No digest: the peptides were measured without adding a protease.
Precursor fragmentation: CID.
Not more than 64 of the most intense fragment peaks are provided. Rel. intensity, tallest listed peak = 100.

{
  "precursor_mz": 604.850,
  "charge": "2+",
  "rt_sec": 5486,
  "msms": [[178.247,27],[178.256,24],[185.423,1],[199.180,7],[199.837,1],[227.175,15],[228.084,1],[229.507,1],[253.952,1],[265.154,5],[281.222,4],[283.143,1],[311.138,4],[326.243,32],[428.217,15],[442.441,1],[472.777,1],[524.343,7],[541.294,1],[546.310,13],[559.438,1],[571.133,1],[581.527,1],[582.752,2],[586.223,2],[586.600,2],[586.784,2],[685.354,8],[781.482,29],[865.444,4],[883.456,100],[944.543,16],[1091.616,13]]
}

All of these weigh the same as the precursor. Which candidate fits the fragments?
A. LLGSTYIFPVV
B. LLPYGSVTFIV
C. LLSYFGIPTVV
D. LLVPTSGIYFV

D (LLVPTSGIYFV). b and y ions with a match: 2 for A, 2 for B, 2 for C and 10 for D.

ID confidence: 99%
Identified fragments: a2 199.180; b2 227.175; y2 265.154; internal-YF-CO 283.143; internal-YF 311.138; b3 326.243; y3 428.217; b5 524.343; y6 685.354; b8 781.482; y8-H2O 865.444; y8 883.456; b9 944.543; b10 1091.616